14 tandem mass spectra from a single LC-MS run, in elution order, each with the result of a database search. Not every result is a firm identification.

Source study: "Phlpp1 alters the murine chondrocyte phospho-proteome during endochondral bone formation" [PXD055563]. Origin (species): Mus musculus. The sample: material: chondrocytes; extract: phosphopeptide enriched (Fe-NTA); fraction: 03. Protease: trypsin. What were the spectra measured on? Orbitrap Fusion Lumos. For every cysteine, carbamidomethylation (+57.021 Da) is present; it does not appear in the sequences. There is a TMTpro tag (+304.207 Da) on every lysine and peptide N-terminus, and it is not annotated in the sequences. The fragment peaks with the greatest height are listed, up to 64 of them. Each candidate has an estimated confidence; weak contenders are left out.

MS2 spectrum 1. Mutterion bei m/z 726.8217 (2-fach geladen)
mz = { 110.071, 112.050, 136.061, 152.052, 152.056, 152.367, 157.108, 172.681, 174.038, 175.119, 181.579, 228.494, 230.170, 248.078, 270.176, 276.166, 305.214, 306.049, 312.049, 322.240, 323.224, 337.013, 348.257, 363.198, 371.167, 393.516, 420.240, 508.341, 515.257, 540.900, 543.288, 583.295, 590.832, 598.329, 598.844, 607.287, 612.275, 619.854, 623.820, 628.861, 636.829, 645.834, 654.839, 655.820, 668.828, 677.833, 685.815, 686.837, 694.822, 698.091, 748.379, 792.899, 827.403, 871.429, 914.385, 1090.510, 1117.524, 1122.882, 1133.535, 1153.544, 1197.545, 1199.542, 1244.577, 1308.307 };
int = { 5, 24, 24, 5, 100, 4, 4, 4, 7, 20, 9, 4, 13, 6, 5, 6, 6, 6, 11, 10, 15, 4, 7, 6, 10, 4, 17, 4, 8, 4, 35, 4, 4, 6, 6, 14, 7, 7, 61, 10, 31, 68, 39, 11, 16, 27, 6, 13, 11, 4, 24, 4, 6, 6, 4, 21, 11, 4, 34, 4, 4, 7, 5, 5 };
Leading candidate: DASTS(ph)PM(ox)STR
Certainty: low, 60%
Other candidates: DAS(ph)TSPM(ox)STR [very low, 20%]; DAST(ph)SPM(ox)STR [very low, 5%]
Same sequence; the site is what is uncertain.
Assigned peaks (first sequence): 175.119: y1, 276.166: y2, 363.198: y3, 607.287: y5, 420.240: b1, 157.108: y1-H2O, 543.288: y5-CH4SO, 748.379: b5-H3PO4, 677.833: precursor-H3PO4++, 694.822: precursor-CH4SO++, 305.214: cleaved tag

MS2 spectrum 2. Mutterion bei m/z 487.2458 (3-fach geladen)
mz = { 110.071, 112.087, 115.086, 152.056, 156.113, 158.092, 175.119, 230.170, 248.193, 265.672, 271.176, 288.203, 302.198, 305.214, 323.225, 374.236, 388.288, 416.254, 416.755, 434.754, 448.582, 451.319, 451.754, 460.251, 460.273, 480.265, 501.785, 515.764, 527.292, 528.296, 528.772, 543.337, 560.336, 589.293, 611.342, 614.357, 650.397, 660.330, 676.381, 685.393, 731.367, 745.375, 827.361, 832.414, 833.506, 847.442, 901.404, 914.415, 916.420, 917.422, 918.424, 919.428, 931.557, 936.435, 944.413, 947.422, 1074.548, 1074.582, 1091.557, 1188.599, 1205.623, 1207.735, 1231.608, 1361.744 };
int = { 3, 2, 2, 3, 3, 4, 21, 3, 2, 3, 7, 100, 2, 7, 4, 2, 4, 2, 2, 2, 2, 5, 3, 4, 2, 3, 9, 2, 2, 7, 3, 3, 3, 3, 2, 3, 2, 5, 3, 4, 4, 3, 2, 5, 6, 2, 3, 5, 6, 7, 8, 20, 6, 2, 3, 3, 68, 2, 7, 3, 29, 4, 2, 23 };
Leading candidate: S(ph)RTAAEGDIR
Certainty: very high, 99%
Modified residues: phosphorylation on S1
Elemental formula: C50[13C]7H100N17[15N]2O23P
Backbone bonds with an ion: 7 of 9
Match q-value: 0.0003
Organism: Mus musculus
Assigned peaks: 175.119: y1, 288.203: y2, 460.251: y4, 589.293: y5, 660.330: y6, 731.367: y7, 832.414: y8, 158.092: y1-NH3, 271.176: y2-NH3, 265.672: b2-H3PO4++, 451.754: b6-H3PO4++, 480.265: b7-H3PO4++, 1074.548: b8-H3PO4, 112.087: Imm-R-NH3, 305.214: cleaved tag

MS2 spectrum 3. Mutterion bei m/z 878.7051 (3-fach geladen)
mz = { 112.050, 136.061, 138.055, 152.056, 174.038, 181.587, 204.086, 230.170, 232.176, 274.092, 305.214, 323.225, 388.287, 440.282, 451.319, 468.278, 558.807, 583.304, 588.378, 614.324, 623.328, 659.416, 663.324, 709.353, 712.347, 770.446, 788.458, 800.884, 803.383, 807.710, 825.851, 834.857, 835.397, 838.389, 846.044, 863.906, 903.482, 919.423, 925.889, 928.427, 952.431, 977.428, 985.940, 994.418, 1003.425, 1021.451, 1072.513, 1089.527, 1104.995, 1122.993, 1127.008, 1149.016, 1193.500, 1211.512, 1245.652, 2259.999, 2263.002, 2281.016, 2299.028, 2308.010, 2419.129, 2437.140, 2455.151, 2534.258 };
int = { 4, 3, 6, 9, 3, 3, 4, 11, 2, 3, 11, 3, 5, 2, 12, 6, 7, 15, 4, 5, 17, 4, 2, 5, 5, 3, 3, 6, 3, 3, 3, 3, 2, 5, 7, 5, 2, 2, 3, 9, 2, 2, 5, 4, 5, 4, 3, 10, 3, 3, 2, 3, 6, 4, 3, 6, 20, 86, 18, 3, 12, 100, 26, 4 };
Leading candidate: YDEGS(ph)GGS(ph)GDEGRDEAHK
Certainty: very high, 99%
Modified residues: phosphorylation on S5 and phosphorylation on S8
Elemental formula: C89[13C]14H160N26[15N]4O46P2
Backbone bonds with an ion: 11 of 17
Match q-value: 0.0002
Organism: Mus musculus
Assigned peaks: 451.319: y1, 588.378: y2, 659.416: y3, 788.458: y4, 903.482: y5, 558.807: y7++, 1245.652: y8, 623.328: y8++, 709.353: y10++, 468.278: b1, 583.304: b2, 712.347: b3, 770.446: y4-H2O, 614.324: y8-H2O++, 800.884: y13-H3PO4++, 838.389: b5-H3PO4, 952.431: b7-H3PO4, 440.282: a1, 846.044: precursor-H3PO4+++, 305.214: cleaved tag

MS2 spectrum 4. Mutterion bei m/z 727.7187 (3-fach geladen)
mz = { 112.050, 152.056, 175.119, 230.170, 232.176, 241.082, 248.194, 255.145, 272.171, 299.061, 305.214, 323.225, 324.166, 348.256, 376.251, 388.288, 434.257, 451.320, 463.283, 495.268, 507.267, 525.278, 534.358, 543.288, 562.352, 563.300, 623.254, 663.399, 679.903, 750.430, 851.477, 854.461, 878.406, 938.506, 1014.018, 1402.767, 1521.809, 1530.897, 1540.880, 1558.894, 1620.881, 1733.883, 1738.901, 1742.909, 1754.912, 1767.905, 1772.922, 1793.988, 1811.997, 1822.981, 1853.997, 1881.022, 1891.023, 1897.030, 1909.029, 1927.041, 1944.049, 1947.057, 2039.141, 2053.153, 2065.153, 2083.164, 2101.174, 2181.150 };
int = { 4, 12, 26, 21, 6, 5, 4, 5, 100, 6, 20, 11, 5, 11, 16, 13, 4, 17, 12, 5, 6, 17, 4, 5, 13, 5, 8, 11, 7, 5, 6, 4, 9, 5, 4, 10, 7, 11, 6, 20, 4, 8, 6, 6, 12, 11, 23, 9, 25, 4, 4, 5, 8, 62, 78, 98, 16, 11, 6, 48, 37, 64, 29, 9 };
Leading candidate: ASVTSTSTSKPSS(ph)PR
Certainty: high, 95%
Modified residues: phosphorylation on S13
Elemental formula: C76[13C]14H156N21[15N]4O34P
Backbone bonds with an ion: 10 of 14
Organism: Mus musculus
Assigned peaks: 175.119: y1, 272.171: y2, 623.254: y5, 376.251: b1, 463.283: b2, 562.352: b3, 663.399: b4, 750.430: b5, 851.477: b6, 938.506: b7, 1558.894: b10, 255.145: y2-NH3, 525.278: y5-H3PO4, 1521.809: y12-H3PO4, 1620.881: y13-H3PO4, 854.461: y14-H3PO4++, 1540.880: b10-H2O, 1811.997: b13-H3PO4, 348.256: a1, 534.358: a3, 1530.897: a10, 2181.150: precursor, 305.214: cleaved tag

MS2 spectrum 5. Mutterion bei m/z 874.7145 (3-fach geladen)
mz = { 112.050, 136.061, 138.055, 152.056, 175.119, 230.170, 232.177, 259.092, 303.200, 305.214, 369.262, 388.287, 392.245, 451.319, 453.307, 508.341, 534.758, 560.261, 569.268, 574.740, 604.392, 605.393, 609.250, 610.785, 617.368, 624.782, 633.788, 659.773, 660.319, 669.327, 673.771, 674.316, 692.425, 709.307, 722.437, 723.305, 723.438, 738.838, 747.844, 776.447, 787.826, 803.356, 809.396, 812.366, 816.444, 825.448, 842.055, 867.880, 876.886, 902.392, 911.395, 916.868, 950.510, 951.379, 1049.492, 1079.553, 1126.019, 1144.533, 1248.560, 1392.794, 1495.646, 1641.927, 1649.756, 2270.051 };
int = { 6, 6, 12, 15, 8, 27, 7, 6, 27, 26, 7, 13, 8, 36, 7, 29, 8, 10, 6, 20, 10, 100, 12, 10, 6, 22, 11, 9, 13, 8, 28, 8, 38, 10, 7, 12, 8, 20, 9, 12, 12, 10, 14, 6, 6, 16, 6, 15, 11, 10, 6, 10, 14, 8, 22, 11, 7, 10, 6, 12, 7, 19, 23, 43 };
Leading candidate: SRS(ph)TCGDS(ph)EVEEESPGK
Certainty: moderate, 80%
Other candidates: SRST(ph)CGDS(ph)EVEEESPGK [very low, 10%]
Same sequence; the site is what is uncertain.
Organism: Mus musculus
Assigned peaks (first sequence): 451.319: y1, 508.341: y2, 605.393: y3, 303.200: y3++, 692.425: y4, 950.510: y6, 1079.553: y7, 392.245: b1, 574.740: b7++, 617.368: b3-H3PO4, 609.250: b8-H3PO4++, 673.771: b9-H3PO4++, 723.305: b10-H3PO4++, 787.826: b11-H3PO4++, 916.868: b13-H3PO4++, 842.055: precursor-H3PO4+++, 305.214: cleaved tag

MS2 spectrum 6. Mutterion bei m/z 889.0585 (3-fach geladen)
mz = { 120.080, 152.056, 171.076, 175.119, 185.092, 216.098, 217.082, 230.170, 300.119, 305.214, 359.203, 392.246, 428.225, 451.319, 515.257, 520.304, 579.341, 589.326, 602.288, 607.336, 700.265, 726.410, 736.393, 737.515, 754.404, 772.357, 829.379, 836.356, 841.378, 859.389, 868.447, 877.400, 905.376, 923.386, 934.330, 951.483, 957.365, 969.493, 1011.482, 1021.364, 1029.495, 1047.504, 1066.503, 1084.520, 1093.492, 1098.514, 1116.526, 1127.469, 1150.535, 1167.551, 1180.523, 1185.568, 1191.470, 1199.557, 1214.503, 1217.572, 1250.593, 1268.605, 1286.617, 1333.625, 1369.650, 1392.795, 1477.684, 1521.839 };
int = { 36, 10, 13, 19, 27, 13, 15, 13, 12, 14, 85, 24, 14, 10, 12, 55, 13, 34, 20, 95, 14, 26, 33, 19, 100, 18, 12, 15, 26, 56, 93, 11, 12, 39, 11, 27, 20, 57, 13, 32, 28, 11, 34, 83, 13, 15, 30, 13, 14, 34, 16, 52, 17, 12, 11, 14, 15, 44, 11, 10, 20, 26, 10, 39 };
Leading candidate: SQSFNTDTTTSGISSM(ox)SSS(ph)PSR
Certainty: very high, 98%
Modified residues: oxidation on M16 and phosphorylation on S19
Elemental formula: C97[13C]7H171N28[15N]2O47PS
Backbone bonds with an ion: 15 of 21
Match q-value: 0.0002
Organism: Mus musculus
Assigned peaks: 175.119: y1, 359.203: y3, 700.265: y6, 934.330: y8, 1021.364: y9, 1191.470: y11, 392.246: b1, 520.304: b2, 607.336: b3, 754.404: b4, 868.447: b5, 969.493: b6, 1084.520: b7, 1185.568: b8, 1286.617: b9, 428.225: y4-H3PO4, 515.257: y5-H3PO4, 602.288: y6-H3PO4, 836.356: y8-H3PO4, 923.386: y9-H3PO4, 957.365: y9-CH4SO, 1093.492: y11-H3PO4, 1127.469: y11-CH4SO, 1180.523: y12-H3PO4, 1214.503: y12-CH4SO, 589.326: b3-H2O, 736.393: b4-H2O, 951.483: b6-H2O, 1066.503: b7-H2O, 1167.551: b8-H2O, 1268.605: b9-H2O, 1369.650: b10-H2O, 579.341: a3, 726.410: a4, 185.092: internal PS, 216.098: internal QS, 217.082: internal TD, 120.080: Imm-F, 305.214: cleaved tag

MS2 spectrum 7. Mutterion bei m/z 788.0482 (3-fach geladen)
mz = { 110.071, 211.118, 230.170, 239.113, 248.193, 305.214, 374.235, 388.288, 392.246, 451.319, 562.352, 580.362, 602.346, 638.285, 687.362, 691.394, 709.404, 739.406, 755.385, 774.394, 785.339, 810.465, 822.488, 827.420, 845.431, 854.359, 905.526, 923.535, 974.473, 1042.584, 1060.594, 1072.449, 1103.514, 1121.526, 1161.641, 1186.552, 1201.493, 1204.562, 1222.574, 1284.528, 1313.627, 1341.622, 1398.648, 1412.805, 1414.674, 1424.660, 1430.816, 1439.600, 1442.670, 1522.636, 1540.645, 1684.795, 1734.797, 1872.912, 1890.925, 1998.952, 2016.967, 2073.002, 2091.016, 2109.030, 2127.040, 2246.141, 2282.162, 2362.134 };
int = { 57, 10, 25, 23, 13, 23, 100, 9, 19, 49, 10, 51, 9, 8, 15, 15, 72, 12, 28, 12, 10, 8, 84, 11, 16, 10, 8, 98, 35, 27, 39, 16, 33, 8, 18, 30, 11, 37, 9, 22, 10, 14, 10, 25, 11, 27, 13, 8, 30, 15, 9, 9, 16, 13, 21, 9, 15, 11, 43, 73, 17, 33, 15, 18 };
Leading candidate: S(ph)PSESAEETHTLEEK
Certainty: high, 95%
Modified residues: phosphorylation on S1
Elemental formula: C84[13C]14H159N20[15N]4O40P
Backbone bonds with an ion: 10 of 14
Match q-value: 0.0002
Organism: Mus musculus
Assigned peaks: 451.319: y1, 580.362: y2, 709.404: y3, 822.488: y4, 923.535: y5, 1060.594: y6, 1161.641: y7, 1890.925: y14, 785.339: b4, 1072.449: b7, 1201.493: b8, 1439.600: b10, 1540.645: b11, 562.352: y2-H2O, 691.394: y3-H2O, 905.526: y5-H2O, 1042.584: y6-H2O, 1872.912: y14-H2O, 638.285: b3-H2O, 687.362: b4-H3PO4, 774.394: b5-H3PO4, 854.359: b5-H2O, 845.431: b6-H3PO4, 974.473: b7-H3PO4, 1103.514: b8-H3PO4, 1204.562: b9-H3PO4, 1284.528: b9-H2O, 1341.622: b10-H3PO4, 1442.670: b11-H3PO4, 1522.636: b11-H2O, 1684.795: b13-H3PO4, 755.385: precursor-H3PO4+++, 2362.134: precursor, 211.118: internal TH-CO, 239.113: internal TH, 110.071: Imm-H, 305.214: cleaved tag

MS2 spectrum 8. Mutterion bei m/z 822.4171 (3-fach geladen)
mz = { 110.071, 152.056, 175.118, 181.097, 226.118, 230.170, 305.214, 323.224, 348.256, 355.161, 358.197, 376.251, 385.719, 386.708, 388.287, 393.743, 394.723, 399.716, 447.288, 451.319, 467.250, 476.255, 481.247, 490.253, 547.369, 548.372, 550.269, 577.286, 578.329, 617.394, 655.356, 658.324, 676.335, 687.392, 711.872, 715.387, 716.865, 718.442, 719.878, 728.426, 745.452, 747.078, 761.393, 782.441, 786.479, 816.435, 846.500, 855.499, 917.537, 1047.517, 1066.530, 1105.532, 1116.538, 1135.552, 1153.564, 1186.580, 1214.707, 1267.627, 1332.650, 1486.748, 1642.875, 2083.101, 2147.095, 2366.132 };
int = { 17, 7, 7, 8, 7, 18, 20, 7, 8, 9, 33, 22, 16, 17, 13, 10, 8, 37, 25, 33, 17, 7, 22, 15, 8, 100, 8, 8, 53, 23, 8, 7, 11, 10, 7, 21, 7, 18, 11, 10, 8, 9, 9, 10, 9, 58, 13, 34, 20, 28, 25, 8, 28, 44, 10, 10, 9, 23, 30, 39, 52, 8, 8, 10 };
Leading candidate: AAMHTYSSPTVATQS(ph)PK
Certainty: very high, 99%
Modified residues: phosphorylation on S15
Elemental formula: C92[13C]14H172N23[15N]4O35PS
Backbone bonds with an ion: 12 of 16
Organism: Mus musculus
Assigned peaks: 451.319: y1, 548.372: y2, 1486.748: y11, 376.251: b1, 447.288: b2, 578.329: b3, 715.387: b4, 358.197: b4++, 816.435: b5, 490.253: b6++, 1066.530: b7, 1153.564: b8, 577.286: b8++, 676.335: b10++, 761.393: b12++, 617.394: y3-H3PO4, 745.452: y4-H3PO4, 846.500: y5-H3PO4, 917.537: y6-H3PO4, 1214.707: y9-H3PO4, 399.716: b5-H2O++, 481.247: b6-H2O++, 1135.552: b8-H2O, 716.865: b11-H2O++, 348.256: a1, 687.392: a4, 110.071: Imm-H, 305.214: cleaved tag

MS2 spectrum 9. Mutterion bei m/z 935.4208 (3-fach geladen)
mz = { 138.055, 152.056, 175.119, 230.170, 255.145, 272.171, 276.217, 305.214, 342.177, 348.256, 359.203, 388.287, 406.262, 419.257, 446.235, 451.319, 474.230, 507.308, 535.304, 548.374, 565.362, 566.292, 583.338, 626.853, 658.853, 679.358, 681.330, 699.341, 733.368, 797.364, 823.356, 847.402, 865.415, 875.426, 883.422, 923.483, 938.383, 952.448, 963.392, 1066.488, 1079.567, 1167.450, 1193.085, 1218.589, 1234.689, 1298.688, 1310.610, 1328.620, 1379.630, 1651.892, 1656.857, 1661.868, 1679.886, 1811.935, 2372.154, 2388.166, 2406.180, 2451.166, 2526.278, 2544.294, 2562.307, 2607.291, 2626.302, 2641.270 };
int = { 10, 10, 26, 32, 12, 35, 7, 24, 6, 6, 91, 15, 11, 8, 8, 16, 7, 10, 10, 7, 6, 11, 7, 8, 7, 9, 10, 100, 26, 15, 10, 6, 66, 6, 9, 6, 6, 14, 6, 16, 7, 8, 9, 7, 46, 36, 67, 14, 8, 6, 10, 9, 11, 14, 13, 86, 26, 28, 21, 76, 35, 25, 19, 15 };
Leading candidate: TEM(ox)DKS(ph)PFNSPS(ph)PQDSPR
Certainty: high, 95%
Modified residues: oxidation on M3, phosphorylation on S6 and phosphorylation on S12
Elemental formula: C100[13C]14H182N26[15N]4O45P2S
Backbone bonds with an ion: 9 of 17
Organism: Mus musculus
Assigned peaks: 175.119: y1, 272.171: y2, 359.203: y3, 474.230: y4, 699.341: y6, 963.392: y8, 406.262: b1, 535.304: b2, 797.364: b4, 255.145: y2-NH3, 342.177: y3-NH3, 681.330: y6-H2O, 865.415: y8-H3PO4, 952.448: y9-H3PO4, 1066.488: y10-H3PO4, 1310.610: y12-H3PO4, 733.368: b4-CH4SO, 1298.688: b6-H3PO4, 1379.630: b6-NH3, 1656.857: b9-H3PO4, 507.308: a2, 305.214: cleaved tag

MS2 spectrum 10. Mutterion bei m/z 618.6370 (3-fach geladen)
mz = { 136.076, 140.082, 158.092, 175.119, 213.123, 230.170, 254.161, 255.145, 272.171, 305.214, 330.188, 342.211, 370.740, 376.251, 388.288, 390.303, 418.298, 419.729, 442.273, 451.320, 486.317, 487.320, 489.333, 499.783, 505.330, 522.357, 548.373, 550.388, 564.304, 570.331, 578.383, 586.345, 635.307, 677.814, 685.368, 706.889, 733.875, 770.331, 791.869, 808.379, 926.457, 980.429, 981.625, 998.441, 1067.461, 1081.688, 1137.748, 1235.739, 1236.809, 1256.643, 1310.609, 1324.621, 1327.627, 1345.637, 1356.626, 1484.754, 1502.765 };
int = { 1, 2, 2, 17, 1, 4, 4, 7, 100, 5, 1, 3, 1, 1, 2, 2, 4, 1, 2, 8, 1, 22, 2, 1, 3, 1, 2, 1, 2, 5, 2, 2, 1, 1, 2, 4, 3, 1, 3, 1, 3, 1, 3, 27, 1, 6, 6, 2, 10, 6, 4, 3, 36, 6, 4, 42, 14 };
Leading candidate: LS(ph)PREEEELDPR
Certainty: very high, 99%
Modified residues: phosphorylation on S2
Elemental formula: C69[13C]7H126N19[15N]2O30P
Backbone bonds with an ion: 6 of 11
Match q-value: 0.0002
Assigned peaks: 175.119: y1, 272.171: y2, 635.307: y10++, 418.298: b1, 419.729: b4++, 677.814: b8++, 791.869: b10++, 158.092: y1-NH3, 254.161: y2-H2O, 255.145: y2-NH3, 998.441: y8-H2O, 487.320: b2-H3PO4, 370.740: b4-H3PO4++, 499.783: b6-H3PO4++, 564.304: b7-H3PO4++, 1256.643: b8-H3PO4, 685.368: b9-H3PO4++, 1484.754: b10-H3PO4, 390.303: a1, 770.331: internal PREEEE, 305.214: cleaved tag

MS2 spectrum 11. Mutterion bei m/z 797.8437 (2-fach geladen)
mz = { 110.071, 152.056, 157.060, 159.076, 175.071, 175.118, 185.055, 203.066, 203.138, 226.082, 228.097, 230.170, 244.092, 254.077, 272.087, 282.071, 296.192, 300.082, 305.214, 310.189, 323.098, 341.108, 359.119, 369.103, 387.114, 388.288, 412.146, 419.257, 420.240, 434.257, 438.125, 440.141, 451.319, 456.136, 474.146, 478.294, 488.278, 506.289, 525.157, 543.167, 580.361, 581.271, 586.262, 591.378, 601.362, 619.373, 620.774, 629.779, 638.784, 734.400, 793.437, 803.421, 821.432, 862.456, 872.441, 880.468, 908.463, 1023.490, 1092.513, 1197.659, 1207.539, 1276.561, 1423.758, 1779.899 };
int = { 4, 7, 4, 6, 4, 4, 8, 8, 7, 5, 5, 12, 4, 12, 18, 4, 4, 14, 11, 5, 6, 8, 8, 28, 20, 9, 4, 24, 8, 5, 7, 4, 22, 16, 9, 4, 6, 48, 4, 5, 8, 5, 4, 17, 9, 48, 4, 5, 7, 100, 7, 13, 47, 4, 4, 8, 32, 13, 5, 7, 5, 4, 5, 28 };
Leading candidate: NSLDSSDS(ph)DSAL
Certainty: moderate, 65%
Other candidates: NSLDSSDSDS(ph)AL [very low, 35%]
Same sequence; the site is what is uncertain.
Assigned peaks (first sequence): 203.138: y2, 419.257: b1, 506.289: b2, 619.373: b3, 734.400: b4, 821.432: b5, 908.463: b6, 1023.490: b7, 488.278: b2-H2O, 601.362: b3-H2O, 803.421: b5-H2O, 1092.513: b8-H3PO4, 1207.539: b9-H3PO4, 478.294: a2, 591.378: a3, 793.437: a5, 880.468: a6, 157.060: internal SS-H2O, 159.076: internal SA, 175.071: internal SS, 185.055: internal DS-H2O, 203.066: internal DS, 305.214: cleaved tag

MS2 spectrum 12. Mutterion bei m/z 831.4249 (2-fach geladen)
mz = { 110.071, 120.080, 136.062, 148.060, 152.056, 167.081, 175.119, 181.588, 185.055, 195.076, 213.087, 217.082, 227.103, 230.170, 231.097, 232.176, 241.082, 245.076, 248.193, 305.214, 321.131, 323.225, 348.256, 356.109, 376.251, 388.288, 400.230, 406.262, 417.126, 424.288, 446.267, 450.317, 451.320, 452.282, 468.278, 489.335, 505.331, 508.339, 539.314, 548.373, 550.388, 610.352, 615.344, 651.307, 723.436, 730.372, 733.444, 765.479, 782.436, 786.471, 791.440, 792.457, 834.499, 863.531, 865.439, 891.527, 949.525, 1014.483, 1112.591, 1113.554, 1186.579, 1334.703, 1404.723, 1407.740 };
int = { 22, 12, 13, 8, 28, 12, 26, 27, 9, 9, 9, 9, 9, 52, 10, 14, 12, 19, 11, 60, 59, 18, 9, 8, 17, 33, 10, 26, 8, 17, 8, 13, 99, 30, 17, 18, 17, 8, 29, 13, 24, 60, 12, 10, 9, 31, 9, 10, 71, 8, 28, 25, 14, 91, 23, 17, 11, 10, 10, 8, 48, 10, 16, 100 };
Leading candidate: FYDS(ph)NTVK
Certainty: high, 95%
Modified residues: phosphorylation on S4
Elemental formula: C60[13C]14H115N12[15N]4O24P
Backbone bonds with an ion: 6 of 7
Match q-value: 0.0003
Organism: Mus musculus
Assigned peaks: 451.320: y1, 550.388: y2, 765.479: y4, 452.282: b1, 615.344: b2, 730.372: b3, 834.499: y5-H3PO4, 949.525: y6-H3PO4, 1112.591: y7-H3PO4, 1014.483: b6-H3PO4, 1113.554: b7-H3PO4, 424.288: a1, 782.436: precursor-H3PO4++, 120.080: Imm-F, 305.214: cleaved tag

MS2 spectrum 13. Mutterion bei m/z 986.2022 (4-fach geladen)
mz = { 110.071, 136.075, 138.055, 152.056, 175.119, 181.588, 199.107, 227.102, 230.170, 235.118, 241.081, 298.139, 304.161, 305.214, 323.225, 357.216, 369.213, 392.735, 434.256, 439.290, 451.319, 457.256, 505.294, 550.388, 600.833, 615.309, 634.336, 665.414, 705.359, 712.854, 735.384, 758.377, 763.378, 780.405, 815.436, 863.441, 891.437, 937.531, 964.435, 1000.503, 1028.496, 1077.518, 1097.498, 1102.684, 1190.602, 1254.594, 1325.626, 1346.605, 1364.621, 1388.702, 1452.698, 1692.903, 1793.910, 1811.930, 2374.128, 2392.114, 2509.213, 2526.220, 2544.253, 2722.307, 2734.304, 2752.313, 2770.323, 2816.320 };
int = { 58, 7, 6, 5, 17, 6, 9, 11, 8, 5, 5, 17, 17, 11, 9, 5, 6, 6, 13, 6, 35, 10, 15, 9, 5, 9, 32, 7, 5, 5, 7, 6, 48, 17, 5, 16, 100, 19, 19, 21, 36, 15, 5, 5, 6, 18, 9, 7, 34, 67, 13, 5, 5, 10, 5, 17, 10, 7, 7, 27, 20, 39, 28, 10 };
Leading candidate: EAEEQHPEAVNWEDRPST(ph)PTILGYEVM(ox)EER
Certainty: low, 60%
Other candidates: EAEEQHPEAVNWEDRPS(ph)TPTILGYEVM(ox)EER [very low, 25%]
Same sequence; the site is what is uncertain.
Organism: Mus musculus
Assigned peaks (first sequence): 175.119: y1, 304.161: y2, 1452.698: y12, 434.256: b1, 505.294: b2, 634.336: b3, 763.378: b4, 891.437: b5, 1028.496: b6, 1254.594: b8, 1325.626: b9, 712.854: b10++, 615.309: y5-CH4SO, 964.435: y8-CH4SO, 1077.518: y9-CH4SO, 1190.602: y10-CH4SO, 1388.702: y12-CH4SO, 2816.320: y24-H3PO4, 2392.114: b18-H3PO4, 735.384: a4, 863.441: a5, 1000.503: a6, 199.107: internal PT, 227.102: internal PE, 235.118: internal HP, 298.139: internal PEA, 110.071: Imm-H, 136.075: Imm-Y, 305.214: cleaved tag

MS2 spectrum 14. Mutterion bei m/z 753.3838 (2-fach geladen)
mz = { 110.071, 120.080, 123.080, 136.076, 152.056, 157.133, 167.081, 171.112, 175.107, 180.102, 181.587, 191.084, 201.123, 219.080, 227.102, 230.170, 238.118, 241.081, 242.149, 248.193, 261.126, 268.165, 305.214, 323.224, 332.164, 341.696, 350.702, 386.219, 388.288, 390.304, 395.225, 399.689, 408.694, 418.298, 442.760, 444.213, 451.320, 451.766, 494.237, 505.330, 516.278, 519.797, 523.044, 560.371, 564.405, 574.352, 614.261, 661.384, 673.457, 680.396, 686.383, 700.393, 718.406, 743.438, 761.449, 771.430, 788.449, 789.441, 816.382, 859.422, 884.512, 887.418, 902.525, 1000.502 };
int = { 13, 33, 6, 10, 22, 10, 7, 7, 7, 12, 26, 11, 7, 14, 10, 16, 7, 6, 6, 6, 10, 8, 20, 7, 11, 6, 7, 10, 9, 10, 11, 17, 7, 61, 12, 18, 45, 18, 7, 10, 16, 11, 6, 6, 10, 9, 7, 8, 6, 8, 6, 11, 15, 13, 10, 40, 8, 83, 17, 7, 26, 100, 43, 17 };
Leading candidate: ISS(ph)SGALM(ox)ALGV
Certainty: moderate, 75%
Other candidates: ISSS(ph)GALM(ox)ALGV [very low, 25%]
Same sequence; the site is what is uncertain.
Organism: Mus musculus
Assigned peaks (first sequence): 175.107: y2, 418.298: b1, 505.330: b2, 816.382: b5, 887.418: b6, 1000.502: b7, 574.352: b3-H3PO4, 661.384: b4-H3PO4, 718.406: b5-H3PO4, 789.441: b6-H3PO4, 902.525: b7-H3PO4, 390.304: a1, 859.422: a6, 242.149: internal GAL, 332.164: internal ALM(ox), 305.214: cleaved tag